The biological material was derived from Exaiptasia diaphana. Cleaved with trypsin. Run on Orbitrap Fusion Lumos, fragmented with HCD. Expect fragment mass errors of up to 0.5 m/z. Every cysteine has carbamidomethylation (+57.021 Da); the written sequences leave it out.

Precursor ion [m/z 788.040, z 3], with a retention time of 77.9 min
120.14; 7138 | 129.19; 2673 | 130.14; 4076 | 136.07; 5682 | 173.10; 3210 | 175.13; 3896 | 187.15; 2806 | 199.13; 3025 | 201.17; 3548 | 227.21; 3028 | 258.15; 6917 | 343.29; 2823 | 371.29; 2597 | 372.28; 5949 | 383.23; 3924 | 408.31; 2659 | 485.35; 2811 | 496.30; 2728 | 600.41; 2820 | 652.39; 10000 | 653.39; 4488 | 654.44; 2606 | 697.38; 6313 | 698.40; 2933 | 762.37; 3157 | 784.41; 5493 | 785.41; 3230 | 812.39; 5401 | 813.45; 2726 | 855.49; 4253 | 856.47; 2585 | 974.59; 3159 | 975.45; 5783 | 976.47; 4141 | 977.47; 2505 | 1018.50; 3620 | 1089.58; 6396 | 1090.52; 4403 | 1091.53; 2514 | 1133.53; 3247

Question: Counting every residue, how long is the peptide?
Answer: 20 amino acid residues.

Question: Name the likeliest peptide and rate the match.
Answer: SLGLPEPTWTFDYASPFYDR
Confidence in the match: firm, 99%
Not ruled out: none found

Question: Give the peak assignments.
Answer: 120.14: F immonium, 258.15: b(3), 697.38: y(5), 136.07: Y immonium, 784.41: y(6), 855.49: y(7), 175.13: y(1), 1018.50: y(8), 201.17: b(2), 1133.53: y(9), 785.41: y(6)+i, 173.10: a(2), 227.21: y(3)²⁺, 698.40: y(5)+i, 343.29: a(4), 600.41: y(4), 371.29: b(4), 856.47: y(7)+i

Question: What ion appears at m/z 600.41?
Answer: That's y(4) at m/z 600.41, in other words the last 4 residues (FYDR), charge 1+.

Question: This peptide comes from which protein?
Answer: Uncharacterized protein (A0A913YHM7), residues 2344 to 2363.

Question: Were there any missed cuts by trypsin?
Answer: It has none.